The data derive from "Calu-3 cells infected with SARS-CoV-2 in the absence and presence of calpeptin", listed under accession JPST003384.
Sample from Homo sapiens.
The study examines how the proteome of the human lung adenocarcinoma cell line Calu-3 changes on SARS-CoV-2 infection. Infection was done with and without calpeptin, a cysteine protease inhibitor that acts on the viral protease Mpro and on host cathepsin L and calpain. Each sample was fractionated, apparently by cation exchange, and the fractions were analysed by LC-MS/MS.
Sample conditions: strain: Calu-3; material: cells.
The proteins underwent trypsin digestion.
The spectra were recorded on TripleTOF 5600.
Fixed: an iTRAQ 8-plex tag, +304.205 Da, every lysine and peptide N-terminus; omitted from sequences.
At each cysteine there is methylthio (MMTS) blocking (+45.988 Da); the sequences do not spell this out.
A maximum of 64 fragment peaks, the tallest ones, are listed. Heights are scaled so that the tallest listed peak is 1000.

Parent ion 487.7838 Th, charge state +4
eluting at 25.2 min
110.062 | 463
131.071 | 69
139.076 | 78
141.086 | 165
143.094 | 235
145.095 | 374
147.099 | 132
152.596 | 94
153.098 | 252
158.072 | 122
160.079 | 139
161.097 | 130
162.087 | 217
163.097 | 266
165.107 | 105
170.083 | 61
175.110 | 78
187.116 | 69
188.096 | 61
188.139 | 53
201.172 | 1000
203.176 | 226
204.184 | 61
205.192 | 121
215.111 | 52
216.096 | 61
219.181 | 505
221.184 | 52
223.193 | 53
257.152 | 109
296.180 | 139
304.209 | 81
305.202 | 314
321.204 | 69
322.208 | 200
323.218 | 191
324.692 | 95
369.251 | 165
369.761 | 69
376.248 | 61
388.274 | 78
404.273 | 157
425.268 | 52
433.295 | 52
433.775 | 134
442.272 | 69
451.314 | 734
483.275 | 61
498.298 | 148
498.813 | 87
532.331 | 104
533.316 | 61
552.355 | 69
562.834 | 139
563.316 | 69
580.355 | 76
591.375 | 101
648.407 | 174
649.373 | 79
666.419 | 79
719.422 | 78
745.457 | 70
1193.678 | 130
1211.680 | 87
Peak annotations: {"451.314": "y1", "305.202": "y3++", "666.419": "y4", "433.775": "b2++", "498.298": "b3++", "562.834": "b4++", "1211.680": "b5", "591.375": "y3-H2O", "648.407": "y4-H2O", "649.373": "y4-NH3", "719.422": "y5-H2O", "425.268": "b2-NH3++", "1193.678": "b5-H2O", "483.275": "p-H2O++++"}
Hits:
  KEEESAGGTK [0.99]
Modifications: only the fixed ones
Molecular formula: C62[13C]21H142N21[15N]3O28
Calculated mass: 1947.1041 Da
Error: +1.0 ppm
Intensity explained: 24%
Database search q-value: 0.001
Order not fixed by the main ion series: K1-E2, G8-T9